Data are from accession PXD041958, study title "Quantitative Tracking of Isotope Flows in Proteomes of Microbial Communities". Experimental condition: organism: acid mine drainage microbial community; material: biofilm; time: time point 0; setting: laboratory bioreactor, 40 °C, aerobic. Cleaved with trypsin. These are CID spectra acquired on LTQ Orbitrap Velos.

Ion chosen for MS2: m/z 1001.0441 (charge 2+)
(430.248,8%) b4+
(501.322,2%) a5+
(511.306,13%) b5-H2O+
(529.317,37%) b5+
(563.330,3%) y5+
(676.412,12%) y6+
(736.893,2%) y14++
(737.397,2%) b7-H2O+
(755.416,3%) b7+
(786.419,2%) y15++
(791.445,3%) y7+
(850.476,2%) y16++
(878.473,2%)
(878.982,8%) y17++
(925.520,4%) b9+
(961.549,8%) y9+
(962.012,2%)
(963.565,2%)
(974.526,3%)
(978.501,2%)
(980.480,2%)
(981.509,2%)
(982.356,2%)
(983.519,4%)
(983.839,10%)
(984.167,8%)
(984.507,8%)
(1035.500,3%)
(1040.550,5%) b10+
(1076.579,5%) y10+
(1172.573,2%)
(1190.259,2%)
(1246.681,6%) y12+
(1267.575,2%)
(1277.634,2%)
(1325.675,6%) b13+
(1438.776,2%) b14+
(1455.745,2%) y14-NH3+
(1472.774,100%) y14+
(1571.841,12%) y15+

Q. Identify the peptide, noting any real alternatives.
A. MIGKVPEGIDAVDIALFGR - 99%

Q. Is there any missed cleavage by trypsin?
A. Yes, 1: after K4.

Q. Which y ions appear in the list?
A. y5, y6, y7, y9, y10, y12, y14, y15, y16 and y17.

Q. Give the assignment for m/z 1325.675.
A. At m/z 1325.675 the ion is b13+, which denotes the first 13 residues (MIGKVPEGIDAVD), charge 1+.

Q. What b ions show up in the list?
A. b4, b5, b7, b9, b10, b13 and b14.